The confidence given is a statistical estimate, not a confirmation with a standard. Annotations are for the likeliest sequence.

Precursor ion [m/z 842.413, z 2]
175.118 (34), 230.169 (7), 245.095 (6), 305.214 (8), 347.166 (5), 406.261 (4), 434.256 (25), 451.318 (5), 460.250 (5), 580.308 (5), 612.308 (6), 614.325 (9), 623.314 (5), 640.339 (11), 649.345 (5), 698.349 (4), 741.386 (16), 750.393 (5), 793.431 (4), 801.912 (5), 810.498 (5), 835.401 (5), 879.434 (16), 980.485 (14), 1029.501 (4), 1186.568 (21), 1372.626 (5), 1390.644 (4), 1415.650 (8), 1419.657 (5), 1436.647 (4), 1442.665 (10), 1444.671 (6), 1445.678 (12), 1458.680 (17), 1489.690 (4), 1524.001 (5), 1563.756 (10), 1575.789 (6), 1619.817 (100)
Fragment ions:
m/z 175.118: y1
m/z 434.256: b1
m/z 1186.568: y12-CH4SO
m/z 741.386: y7-CH4SO
m/z 879.434: b6
m/z 980.485: b7
m/z 640.339: y6-CH4SO
m/z 305.214: cleaved tag
m/z 649.345: b4
m/z 750.393: b5
m/z 460.250: y4
m/z 347.166: y3
m/z 406.261: a1
Candidate: (tmtpro)-EGTGTETPM(ox)IGDR, 99%
Modified residues: a TMTpro tag on the N-terminus and oxidation on M9
Backbone bonds with an ion: 8 of 12
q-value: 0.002
Protein match: Peptidyl-prolyl cis-trans isomerase FKBP4 (Fkbp4, P30416)
Position in protein: 40-52
Taxon: Mus musculus
Order taken from the database: G2-G4, P8-M9, G11-D12

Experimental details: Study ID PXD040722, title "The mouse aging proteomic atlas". The sample was prepared from Mus musculus. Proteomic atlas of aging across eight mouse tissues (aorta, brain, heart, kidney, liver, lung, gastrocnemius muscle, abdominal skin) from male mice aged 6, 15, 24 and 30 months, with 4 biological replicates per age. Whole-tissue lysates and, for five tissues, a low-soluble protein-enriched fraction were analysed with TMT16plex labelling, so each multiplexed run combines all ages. Conditions of this sample: strain: C57BL/6J; genotype: wild type; mixed in run: ages 6, 15, 24 and 30 months. Enzyme used for proteolysis: trypsin. The data come from Orbitrap Fusion Lumos.